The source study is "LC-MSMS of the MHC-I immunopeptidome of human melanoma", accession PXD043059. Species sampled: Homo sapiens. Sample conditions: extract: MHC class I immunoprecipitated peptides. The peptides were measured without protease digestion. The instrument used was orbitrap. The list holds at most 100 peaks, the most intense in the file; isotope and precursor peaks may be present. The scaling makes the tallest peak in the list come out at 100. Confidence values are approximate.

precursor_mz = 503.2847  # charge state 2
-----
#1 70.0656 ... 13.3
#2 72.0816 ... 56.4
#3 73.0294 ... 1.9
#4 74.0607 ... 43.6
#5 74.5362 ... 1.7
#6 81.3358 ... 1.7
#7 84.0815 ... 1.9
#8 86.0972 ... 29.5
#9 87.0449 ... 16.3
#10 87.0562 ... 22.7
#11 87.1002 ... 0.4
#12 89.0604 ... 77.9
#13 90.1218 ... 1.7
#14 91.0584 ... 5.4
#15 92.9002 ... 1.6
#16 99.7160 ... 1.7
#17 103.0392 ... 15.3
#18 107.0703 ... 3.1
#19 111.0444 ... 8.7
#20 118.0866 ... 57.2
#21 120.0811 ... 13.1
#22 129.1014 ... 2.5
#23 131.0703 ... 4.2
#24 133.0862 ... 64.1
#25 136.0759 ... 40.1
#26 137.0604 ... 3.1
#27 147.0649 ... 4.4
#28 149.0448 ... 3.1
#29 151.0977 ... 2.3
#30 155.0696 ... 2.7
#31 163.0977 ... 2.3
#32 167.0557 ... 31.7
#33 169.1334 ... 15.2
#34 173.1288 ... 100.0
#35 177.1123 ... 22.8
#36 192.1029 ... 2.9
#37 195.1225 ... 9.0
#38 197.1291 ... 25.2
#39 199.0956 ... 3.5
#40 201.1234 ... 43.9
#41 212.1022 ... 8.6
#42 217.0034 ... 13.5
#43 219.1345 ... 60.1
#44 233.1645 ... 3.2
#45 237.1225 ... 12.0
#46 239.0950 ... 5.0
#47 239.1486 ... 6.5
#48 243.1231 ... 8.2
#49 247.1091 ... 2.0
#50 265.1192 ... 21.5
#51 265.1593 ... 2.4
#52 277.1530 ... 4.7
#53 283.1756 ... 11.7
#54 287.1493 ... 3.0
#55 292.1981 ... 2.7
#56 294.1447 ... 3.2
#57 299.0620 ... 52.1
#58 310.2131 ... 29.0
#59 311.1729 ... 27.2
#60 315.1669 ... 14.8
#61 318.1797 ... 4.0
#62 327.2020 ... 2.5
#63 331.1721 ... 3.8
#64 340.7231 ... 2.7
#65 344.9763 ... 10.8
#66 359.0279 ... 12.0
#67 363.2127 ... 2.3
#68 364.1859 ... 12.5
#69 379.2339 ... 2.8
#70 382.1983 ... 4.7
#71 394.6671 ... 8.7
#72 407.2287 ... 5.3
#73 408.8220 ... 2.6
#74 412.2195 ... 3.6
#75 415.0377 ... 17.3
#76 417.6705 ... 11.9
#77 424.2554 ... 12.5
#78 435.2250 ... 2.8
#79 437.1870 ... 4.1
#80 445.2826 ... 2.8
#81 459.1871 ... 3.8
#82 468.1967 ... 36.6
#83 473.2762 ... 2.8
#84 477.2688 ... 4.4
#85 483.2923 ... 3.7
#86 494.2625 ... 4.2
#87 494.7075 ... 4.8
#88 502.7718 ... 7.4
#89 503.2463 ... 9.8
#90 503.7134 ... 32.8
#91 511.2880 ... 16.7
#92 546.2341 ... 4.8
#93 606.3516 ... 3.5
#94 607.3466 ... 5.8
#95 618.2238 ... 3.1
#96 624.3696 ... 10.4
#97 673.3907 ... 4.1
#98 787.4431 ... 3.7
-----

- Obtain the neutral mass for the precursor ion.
  (m/z − 1.00728) × 2 = 1004.555 Da.

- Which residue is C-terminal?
  V (valine).

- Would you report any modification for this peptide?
  No modifications to list.

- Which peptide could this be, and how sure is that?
  SLNPVIYTV - 99%

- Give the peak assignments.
  70.0656 (immonium P) | 72.0816 (immonium V) | 74.0607 (immonium T) | 86.0972 (immonium L/I) | 87.0562 (immonium N) | 87.1002 (immonium L/I iso1) | 118.0866 (y(1)) | 136.0759 (immonium Y) | 173.1288 (a(2)) | 201.1234 (b(2)) | 219.1345 (y(2)) | 310.2131 (PVI internal) | 311.1729 (NPV internal) | 315.1669 (b(3)) | 364.1859 (y(3)-18) | 382.1983 (y(3)) | 412.2195 (b(4)) | 424.2554 (LNPV internal) | 473.2762 (PVIY internal) | 477.2688 (y(4)-18) | 483.2923 (a(5)) | 494.2625 (b(5)-17) | 511.2880 (b(5)) | 607.3466 (b(6)-17) | 624.3696 (b(6)) | 673.3907 (y(6)-18) | 787.4431 (b(7))

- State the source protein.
  Alpha-2C adrenergic receptor (ADRA2C, P18825), residues 431 to 439.

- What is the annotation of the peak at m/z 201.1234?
  Ion b(2) is the peak at m/z 201.1234: the first 2 residues (SL), charge 1+.

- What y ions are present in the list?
  y1, y2 and y3.